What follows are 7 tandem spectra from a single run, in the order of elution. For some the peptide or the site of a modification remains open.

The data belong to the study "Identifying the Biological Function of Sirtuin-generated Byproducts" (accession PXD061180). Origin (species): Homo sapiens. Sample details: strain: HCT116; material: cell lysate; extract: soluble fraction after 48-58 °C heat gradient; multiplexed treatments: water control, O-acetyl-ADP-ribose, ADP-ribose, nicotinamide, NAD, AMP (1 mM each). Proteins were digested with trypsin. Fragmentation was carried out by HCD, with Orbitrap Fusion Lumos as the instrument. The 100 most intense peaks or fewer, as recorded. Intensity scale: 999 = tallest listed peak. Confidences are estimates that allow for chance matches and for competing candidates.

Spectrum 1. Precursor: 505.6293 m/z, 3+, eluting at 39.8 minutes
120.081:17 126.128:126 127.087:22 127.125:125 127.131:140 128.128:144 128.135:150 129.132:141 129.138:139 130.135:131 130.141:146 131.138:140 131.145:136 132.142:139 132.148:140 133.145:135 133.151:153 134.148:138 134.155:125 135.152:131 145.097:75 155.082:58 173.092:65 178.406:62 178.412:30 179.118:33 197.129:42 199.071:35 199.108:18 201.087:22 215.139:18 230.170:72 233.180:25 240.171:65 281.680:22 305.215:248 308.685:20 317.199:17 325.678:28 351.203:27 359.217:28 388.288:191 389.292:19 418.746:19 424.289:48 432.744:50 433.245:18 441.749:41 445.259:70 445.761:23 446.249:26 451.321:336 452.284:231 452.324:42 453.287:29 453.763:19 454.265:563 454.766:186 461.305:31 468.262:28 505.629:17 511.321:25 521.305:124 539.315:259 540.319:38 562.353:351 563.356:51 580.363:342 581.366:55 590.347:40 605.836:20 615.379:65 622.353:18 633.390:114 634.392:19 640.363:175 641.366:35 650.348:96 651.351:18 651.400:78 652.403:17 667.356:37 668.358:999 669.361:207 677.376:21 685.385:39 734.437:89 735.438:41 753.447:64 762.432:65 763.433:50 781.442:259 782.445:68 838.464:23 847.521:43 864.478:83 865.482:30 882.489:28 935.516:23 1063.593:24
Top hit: [+304.2071]-FSELT[-18.0106]AEK[+304.2071]
How sure: possible, 45%
Other possibilities: [+304.2071]-FSELTAE[-18.0106]K[+304.2071], possible, 40%
Taxon: Homo sapiens
Peak identities, taking the likeliest candidate:
Imm-F: 120.081
reporter: 126.128
internal-T[-18.0106]A-28: 127.087
reporter: 127.125
reporter: 127.131
reporter: 128.128
reporter: 128.135
reporter: 129.132
reporter: 129.138
reporter: 130.135
reporter: 130.141
reporter: 131.138
reporter: 131.145
reporter: 132.142
reporter: 132.148
reporter: 133.145
reporter: 133.151
reporter: 134.148
reporter: 134.155
reporter: 135.152
internal-T[-18.0106]A: 155.082
internal-AE-28: 173.092
internal-LT[-18.0106]-18: 179.118
internal-LT[-18.0106]: 197.129
internal-AE: 201.087
y2-18^2: 281.680
intact tag: 305.215
y3-18^2: 317.199
a1: 424.289
y1: 451.321
b1: 452.284
y1 13C: 452.324
b1 13C: 453.287
parent^3: 505.629
a2: 511.321
b2-18: 521.305
b2: 539.315
b2 13C: 540.319
y2-18: 562.353
y2-18 13C: 563.356
y2: 580.363
y2 13C: 581.366
y3-18: 633.390
y3-18 13C: 634.392
a3: 640.363
a3 13C: 641.366
b3-18: 650.348
b3-18 13C: 651.351
y3: 651.400
y3 13C: 652.403
b3: 668.358
b3 13C: 669.361
y4: 734.437
y4 13C: 735.438
a4: 753.447
b4: 781.442
b4 13C: 782.445
y5: 847.521
b5: 864.478
b5 13C: 865.482
b6: 935.516
y7: 1063.593

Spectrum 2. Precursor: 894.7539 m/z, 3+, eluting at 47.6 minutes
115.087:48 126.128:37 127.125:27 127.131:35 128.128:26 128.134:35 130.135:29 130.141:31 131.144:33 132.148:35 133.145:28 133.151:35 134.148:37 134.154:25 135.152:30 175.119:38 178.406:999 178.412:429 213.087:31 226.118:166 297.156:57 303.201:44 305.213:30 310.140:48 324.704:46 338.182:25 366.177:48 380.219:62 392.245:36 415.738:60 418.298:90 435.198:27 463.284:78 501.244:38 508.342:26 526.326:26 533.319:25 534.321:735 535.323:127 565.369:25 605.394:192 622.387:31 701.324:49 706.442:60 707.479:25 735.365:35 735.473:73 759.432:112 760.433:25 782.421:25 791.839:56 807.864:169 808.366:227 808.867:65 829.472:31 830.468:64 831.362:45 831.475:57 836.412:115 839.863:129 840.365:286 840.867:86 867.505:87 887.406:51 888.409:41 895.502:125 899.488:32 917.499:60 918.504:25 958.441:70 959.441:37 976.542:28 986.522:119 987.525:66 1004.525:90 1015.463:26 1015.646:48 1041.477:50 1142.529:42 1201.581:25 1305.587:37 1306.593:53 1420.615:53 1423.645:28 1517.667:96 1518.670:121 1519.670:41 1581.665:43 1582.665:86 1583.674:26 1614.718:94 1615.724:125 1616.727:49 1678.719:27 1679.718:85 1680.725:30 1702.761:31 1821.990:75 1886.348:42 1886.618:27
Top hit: [+304.2071]-SAAPQASSPPDYTM[+15.9949]AWAEYYR
How sure: confident, 99%
Other possibilities: none
Modified residues: a TMTpro tag on the N-terminus and oxidation on M14
Bonds covered: 14 of 20
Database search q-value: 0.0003
Taxon: Homo sapiens
Peak identities:
reporter: 126.128
reporter: 127.125
reporter: 127.131
reporter: 128.128
reporter: 128.134
reporter: 130.135
reporter: 130.141
reporter: 131.144
reporter: 132.148
reporter: 133.145
reporter: 133.151
reporter: 134.148
reporter: 134.154
reporter: 135.152
y1: 175.119
internal-APQ: 297.156
intact tag: 305.213
internal-PPD: 310.140
y2: 338.182
b1: 392.245
y6-18^2: 435.198
b2: 463.284
y3: 501.244
b3: 534.321
b3 13C: 535.323
y5: 701.324
b5: 759.432
b5 13C: 760.433
y13-64^2: 807.864
y13-64^2 13C: 808.366
y13-64^2 13C2: 808.867
b6: 830.468
b6 13C: 831.475
y13^2: 839.863
y6: 887.406
y6 13C: 888.409
b7-18: 899.488
b7: 917.499
b7 13C: 918.504
y7: 958.441
y7 13C: 959.441
a8: 976.542
b8-18: 986.522
b8-18 13C: 987.525
b8: 1004.525
y8-64: 1041.477
y9-64: 1142.529
y10-64: 1305.587
y10-64 13C: 1306.593
y11-64: 1420.615
y12-64: 1517.667
y12-64 13C: 1518.670
y12-64 13C2: 1519.670
y12: 1581.665
y13-64: 1614.718
y13-64 13C: 1615.724
y13-64 13C2: 1616.727
y13: 1678.719

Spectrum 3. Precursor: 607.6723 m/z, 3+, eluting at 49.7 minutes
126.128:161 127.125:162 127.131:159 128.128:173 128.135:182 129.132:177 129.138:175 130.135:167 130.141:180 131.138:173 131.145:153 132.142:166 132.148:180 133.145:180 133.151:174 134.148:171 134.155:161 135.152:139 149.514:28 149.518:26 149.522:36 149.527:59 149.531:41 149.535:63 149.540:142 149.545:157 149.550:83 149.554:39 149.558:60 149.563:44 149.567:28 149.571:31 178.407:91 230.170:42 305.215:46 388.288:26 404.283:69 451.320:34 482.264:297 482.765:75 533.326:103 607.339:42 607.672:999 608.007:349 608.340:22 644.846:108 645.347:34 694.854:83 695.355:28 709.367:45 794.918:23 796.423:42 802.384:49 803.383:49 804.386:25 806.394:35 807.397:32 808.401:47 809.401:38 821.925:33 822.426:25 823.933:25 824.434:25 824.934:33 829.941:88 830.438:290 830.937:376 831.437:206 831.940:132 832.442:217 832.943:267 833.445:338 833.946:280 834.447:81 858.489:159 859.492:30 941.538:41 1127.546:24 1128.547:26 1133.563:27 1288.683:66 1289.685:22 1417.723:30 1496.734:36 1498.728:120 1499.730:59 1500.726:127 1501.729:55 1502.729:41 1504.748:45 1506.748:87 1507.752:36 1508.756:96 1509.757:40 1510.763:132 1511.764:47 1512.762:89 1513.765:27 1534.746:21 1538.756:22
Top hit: no confident match

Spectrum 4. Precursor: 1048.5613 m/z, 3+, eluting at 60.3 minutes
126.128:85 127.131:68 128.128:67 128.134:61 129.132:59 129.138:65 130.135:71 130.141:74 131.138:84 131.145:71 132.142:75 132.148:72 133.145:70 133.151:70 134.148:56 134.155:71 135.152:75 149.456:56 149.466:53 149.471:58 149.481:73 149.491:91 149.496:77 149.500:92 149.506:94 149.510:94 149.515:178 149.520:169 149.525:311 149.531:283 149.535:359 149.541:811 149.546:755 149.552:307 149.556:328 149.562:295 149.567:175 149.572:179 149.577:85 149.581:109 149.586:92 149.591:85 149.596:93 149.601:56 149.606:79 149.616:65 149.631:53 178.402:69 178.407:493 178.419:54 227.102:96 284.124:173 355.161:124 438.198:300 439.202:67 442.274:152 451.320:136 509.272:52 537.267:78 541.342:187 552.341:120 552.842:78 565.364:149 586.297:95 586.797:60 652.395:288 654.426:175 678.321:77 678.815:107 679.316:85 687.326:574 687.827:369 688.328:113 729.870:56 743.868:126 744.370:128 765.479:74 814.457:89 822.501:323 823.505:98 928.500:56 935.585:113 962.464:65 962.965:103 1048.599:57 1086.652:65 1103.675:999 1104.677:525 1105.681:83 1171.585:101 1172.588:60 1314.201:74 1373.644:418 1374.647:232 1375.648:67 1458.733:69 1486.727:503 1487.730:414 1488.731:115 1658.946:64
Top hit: [+304.2071]-HVLC[+57.0215]NQDSDLPEGATVPALGLSNK[+304.2071]
How sure: confident, 99%
Other possibilities: none
Modified residues: a TMTpro tag on the N-terminus, carbamidomethylation on C4 and a TMTpro tag on K24
Bonds covered: 15 of 23
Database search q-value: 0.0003
Taxon: Homo sapiens
Peak identities:
reporter: 126.128
reporter: 127.131
reporter: 128.128
reporter: 128.134
reporter: 129.132
reporter: 129.138
reporter: 130.135
reporter: 130.141
reporter: 131.138
reporter: 131.145
reporter: 132.142
reporter: 132.148
reporter: 133.145
reporter: 133.151
reporter: 134.148
reporter: 134.155
reporter: 135.152
internal-PEG: 284.124
internal-PEGA: 355.161
b1: 442.274
y1: 451.320
b2: 541.342
y8^2: 552.341
y8^2 13C: 552.842
y2: 565.364
b7^2: 586.297
b7^2 13C: 586.797
y3: 652.395
b3: 654.426
b9-18^2: 678.321
b9-17^2: 678.815
b9-17^2 13C: 679.316
b9^2: 687.326
b9^2 13C: 687.827
b9^2 13C2: 688.328
b10^2: 743.868
b10^2 13C: 744.370
y4: 765.479
b4: 814.457
y5: 822.501
y5 13C: 823.505
b5: 928.500
y6: 935.585
b15-18^2: 962.464
b15-17^2: 962.965
y8-17: 1086.652
y8: 1103.675
y8 13C: 1104.677
y8 13C2: 1105.681
b7: 1171.585
b7 13C: 1172.588
b9: 1373.644
b9 13C: 1374.647
b9 13C2: 1375.648
a10: 1458.733
b10: 1486.727
b10 13C: 1487.730
b10 13C2: 1488.731

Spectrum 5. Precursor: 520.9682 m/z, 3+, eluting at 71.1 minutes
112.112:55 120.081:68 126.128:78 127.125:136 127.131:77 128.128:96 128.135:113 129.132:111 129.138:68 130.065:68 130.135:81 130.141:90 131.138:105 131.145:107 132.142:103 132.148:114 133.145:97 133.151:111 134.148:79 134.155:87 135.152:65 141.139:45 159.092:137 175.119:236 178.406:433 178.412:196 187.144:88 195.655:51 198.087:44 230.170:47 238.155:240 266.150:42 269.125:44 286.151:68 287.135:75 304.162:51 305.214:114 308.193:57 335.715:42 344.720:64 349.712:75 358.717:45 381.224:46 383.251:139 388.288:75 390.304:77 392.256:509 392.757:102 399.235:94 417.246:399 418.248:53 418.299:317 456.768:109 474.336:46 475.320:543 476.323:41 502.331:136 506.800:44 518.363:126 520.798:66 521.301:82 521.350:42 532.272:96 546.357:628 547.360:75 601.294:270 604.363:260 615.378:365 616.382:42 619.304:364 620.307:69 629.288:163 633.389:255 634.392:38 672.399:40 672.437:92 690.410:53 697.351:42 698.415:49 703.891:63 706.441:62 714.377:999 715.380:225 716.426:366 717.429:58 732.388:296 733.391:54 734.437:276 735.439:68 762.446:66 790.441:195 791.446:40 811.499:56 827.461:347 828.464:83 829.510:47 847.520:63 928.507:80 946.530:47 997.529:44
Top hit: [+304.2071]-IGASTLLS[-18.0106]DIER
How sure: likely, 75%
Other possibilities: [+304.2071]-IGASTLLSD[-18.0106]IER, unlikely, 15%; something else, unlikely, 10%
Taxon: Homo sapiens
Peak identities, taking the likeliest candidate:
reporter: 126.128
reporter: 127.125
reporter: 127.131
reporter: 128.128
reporter: 128.135
reporter: 129.132
reporter: 129.138
reporter: 130.135
reporter: 130.141
reporter: 131.138
reporter: 131.145
reporter: 132.142
reporter: 132.148
reporter: 133.145
reporter: 133.151
reporter: 134.148
reporter: 134.155
reporter: 135.152
y1: 175.119
y2-18: 286.151
y2-17: 287.135
y2: 304.162
intact tag: 305.214
a1: 390.304
y3-18: 399.235
y3: 417.246
y3 13C: 418.248
b1: 418.299
b2: 475.320
b2 13C: 476.323
a3: 518.363
y4: 532.272
b3: 546.357
b3 13C: 547.360
y5: 601.294
b4-18: 615.378
b4-18 13C: 616.382
b4: 633.389
b4 13C: 634.392
y6-17: 697.351
a5: 706.441
y6: 714.377
y6 13C: 715.380
b5-18: 716.426
b5-18 13C: 717.429
b5: 734.437
b5 13C: 735.439
y7: 827.461
y7 13C: 828.464
b6-18: 829.510
b6: 847.520
y8: 928.507
y9-18: 997.529

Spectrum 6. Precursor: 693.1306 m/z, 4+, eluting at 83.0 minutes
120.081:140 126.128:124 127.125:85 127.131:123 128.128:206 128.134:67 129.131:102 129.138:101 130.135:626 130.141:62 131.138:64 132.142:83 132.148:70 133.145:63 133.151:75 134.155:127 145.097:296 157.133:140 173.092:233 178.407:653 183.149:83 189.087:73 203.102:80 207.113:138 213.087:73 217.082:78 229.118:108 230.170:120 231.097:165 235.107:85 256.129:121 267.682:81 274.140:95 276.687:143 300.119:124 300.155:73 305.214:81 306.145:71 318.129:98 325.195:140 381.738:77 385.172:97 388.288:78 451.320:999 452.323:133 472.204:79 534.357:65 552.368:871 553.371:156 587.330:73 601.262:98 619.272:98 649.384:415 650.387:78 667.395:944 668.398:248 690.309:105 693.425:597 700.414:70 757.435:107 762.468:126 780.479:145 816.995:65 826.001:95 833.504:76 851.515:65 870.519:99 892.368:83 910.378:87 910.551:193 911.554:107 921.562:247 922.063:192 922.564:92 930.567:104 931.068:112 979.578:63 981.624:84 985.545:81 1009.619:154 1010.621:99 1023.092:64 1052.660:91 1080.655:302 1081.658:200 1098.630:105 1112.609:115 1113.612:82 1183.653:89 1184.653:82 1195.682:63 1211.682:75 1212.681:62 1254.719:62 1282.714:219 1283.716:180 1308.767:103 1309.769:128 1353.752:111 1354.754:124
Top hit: TATESFASDPILYRPVAVALDTK[+304.2071]
How sure: confident, 99%
Other possibilities: none
Modified residues: a TMTpro tag on K23
Bonds covered: 8 of 22
Taxon: Homo sapiens
Peak identities:
Imm-F: 120.081
reporter: 126.128
reporter: 127.125
reporter: 127.131
reporter: 128.128
reporter: 128.134
reporter: 129.131
reporter: 129.138
reporter: 130.135
reporter: 130.141
reporter: 131.138
reporter: 132.142
reporter: 132.148
reporter: 133.145
reporter: 133.151
reporter: 134.155
a2: 145.097
b2: 173.092
internal-ES-28: 189.087
internal-TE-28: 203.102
internal-SF-28: 207.113
internal-DP: 213.087
internal-ES: 217.082
internal-LD: 229.118
internal-TE: 231.097
internal-SF: 235.107
b3-18: 256.129
y2-18^2: 267.682
b3: 274.140
y2^2: 276.687
internal-SDP: 300.119
internal-ALD: 300.155
intact tag: 305.214
internal-SFA: 306.145
internal-TES: 318.129
y3-18^2: 325.195
y4-18^2: 381.738
b4-18: 385.172
y1: 451.320
y1 13C: 452.323
b5-18: 472.204
y2-18: 534.357
y2: 552.368
y2 13C: 553.371
b6-18: 619.272
y3-18: 649.384
y3-18 13C: 650.387
y3: 667.395
y3 13C: 668.398
b7-18: 690.309
y4-18: 762.468
y4: 780.479
y5-18: 833.504
y5: 851.515
b9-18: 892.368
b9: 910.378
y14-18^2: 921.562
y14-18^2 13C: 922.063
y14-18^2 13C2: 922.564
y14^2: 930.567
y14^2 13C: 931.068
y16-17^2: 1023.092

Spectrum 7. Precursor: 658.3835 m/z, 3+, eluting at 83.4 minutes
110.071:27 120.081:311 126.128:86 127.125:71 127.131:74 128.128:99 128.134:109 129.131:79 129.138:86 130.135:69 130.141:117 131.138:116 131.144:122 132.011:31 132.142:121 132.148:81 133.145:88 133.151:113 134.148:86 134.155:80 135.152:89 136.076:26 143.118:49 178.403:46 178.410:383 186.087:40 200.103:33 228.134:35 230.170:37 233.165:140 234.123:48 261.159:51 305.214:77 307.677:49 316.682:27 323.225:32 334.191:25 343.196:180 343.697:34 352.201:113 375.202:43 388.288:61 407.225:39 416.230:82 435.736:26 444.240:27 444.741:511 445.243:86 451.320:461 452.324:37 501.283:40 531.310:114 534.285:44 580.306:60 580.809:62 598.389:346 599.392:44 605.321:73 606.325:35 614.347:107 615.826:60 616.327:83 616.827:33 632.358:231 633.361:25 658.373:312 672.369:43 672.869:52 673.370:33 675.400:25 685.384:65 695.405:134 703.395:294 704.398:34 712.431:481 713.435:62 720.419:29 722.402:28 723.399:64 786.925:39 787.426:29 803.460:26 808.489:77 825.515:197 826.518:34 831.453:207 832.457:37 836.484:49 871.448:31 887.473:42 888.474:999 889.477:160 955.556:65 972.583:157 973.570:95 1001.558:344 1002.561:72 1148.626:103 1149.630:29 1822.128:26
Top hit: [+304.2071]-PETAQGIFLNFK[+304.2071]
How sure: confident, 99%
Other possibilities: none
Modified residues: a TMTpro tag on the N-terminus and a TMTpro tag on K12
Bonds covered: 10 of 11
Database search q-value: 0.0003
Taxon: Homo sapiens
Peak identities:
Imm-F: 120.081
reporter: 126.128
reporter: 127.125
reporter: 127.131
reporter: 128.128
reporter: 128.134
reporter: 129.131
reporter: 129.138
reporter: 130.135
reporter: 130.141
reporter: 131.138
reporter: 131.144
reporter: 132.142
reporter: 132.148
reporter: 133.145
reporter: 133.151
reporter: 134.148
reporter: 134.155
reporter: 135.152
internal-QG: 186.087
internal-AQ: 200.103
internal-LN: 228.134
internal-IF-28: 233.165
internal-IF: 261.159
intact tag: 305.214
internal-FLN: 375.202
y1: 451.320
y1 13C: 452.324
b2: 531.310
y2: 598.389
y2 13C: 599.392
b3-18: 614.347
b3: 632.358
b3 13C: 633.361
a4: 675.400
b4-18: 685.384
y3-17: 695.405
b4: 703.395
b4 13C: 704.398
y3: 712.431
y3 13C: 713.435
a5: 803.460
y4-17: 808.489
y4: 825.515
y4 13C: 826.518
b5: 831.453
b5 13C: 832.457
b6-17: 871.448
b6: 888.474
b6 13C: 889.477
y5-17: 955.556
y5: 972.583
a7: 973.570
b7: 1001.558
b7 13C: 1002.561
b8: 1148.626
b8 13C: 1149.630